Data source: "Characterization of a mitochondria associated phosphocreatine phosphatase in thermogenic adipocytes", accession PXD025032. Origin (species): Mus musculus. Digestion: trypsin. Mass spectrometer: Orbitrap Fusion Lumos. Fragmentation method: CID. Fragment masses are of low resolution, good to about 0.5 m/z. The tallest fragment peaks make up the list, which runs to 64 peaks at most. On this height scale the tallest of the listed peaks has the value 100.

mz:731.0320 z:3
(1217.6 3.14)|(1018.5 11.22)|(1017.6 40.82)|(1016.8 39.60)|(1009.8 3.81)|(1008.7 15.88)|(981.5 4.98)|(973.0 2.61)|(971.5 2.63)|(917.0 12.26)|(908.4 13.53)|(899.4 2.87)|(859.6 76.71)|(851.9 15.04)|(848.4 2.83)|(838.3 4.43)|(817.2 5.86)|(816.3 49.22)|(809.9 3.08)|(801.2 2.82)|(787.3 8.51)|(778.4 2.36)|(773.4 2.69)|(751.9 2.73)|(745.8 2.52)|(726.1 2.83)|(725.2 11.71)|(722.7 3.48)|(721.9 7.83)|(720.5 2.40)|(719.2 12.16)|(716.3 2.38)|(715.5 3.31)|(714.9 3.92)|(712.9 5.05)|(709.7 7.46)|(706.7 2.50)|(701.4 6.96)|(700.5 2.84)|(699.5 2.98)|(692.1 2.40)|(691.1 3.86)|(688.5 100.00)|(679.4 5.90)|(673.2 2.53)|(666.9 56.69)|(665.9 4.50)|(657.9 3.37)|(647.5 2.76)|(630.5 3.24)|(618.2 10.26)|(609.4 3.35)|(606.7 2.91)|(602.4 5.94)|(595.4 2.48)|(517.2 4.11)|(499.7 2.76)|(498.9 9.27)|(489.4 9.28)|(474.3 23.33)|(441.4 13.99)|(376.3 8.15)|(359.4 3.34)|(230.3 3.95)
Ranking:
1) (+229.16)-EDVQDYSEDLQEIK(+229.16) and a sodium ion in place of a proton (+21.982 Da), position not fixed by the fragments - fairly confident
Protein's organism: Mus musculus; Precursor neutral mass: 2190.074 Da
Ion assignments: y(1) = 376.3 | y(2) = 489.4 | y(9)^2+ = 688.5 | y(11)^2+ = 809.9 | y(13)^2+ = 917.0 | b(2) = 474.3 | b(4) = 701.4 | b(5) = 816.3 | b(8) = 1217.6 | b(8)^2+ = 609.4 | b(9)^2+ = 666.9 | b(11)^2+ = 787.3 | b(12)^2+ = 851.9 | b(11)-18^2+ = 778.4 | b(13)-18^2+ = 899.4 | y(5) or y(12)^2+ = 859.6 | precursor-18^3+ = 725.2 | b(5) iso1 = 817.2